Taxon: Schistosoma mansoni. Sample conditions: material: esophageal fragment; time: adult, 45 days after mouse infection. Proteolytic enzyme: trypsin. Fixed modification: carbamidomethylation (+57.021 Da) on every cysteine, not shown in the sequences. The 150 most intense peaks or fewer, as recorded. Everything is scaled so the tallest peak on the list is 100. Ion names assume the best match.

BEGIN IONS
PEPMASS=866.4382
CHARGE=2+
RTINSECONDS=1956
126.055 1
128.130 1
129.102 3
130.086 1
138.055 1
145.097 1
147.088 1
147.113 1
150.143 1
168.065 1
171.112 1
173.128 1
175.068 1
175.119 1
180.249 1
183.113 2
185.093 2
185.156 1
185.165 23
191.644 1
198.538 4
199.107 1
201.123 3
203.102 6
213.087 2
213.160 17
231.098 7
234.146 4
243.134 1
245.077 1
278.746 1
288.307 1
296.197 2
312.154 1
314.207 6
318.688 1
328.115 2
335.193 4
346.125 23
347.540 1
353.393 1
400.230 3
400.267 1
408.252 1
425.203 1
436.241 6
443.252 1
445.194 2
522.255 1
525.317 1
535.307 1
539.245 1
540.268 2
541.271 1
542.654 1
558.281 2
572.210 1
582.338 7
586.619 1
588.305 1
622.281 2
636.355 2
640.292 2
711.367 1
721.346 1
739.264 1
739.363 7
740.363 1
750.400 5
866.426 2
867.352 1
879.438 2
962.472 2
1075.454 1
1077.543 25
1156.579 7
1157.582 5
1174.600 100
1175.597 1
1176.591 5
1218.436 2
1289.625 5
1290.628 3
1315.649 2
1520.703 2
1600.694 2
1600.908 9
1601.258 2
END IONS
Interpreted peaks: y1 = 147.113; y2 = 234.146; y3 = 335.193; y4 = 436.241; y5 = 535.307; y6 = 636.355; y7 = 750.400; y8 = 879.438; y10 = 1077.543; y11 = 1174.600; y12 = 1289.625; b2 = 213.160; b3 = 314.207; b4 = 443.252; b5 = 558.281; y1-H2O = 129.102; y1-NH3 = 130.086; y9-H2O = 962.472; y11-H2O = 1156.579; b3-H2O = 296.197; b5-H2O = 540.268; a2 = 185.165; internal PT-CO = 171.112; internal VT-CO = 173.128; internal VT-H2O = 183.113; internal DP-CO = 185.093; internal PT = 199.107; internal VT = 201.123; internal TT = 203.102; internal DP = 213.087; internal TE = 231.098; internal ED = 245.077; internal TED-H2O = 328.115; internal TED = 346.125; internal PPTE = 425.203; internal VTED = 445.194; internal PPTEN = 539.245; internal PPTENT = 640.292; b5-H2O iso1 = 541.271; y11-H2O iso1 = 1157.582; y11 iso1 = 1175.597; y12 iso1 = 1290.628
Proposed sequence: IVTEDPPTENTVTTSK (prob. 0.99)
Modified residues: none
Chemical formula: C73H122N18O30
Mass error: +2.6 ppm
Share of listed intensity explained: 78%
Backbone bonds with an ion: 13 of 15
From protein: peptidylprolyl isomerase (A0A3Q0KHB7)
Residues whose order the peaks leave open: I1-V2, P7-T8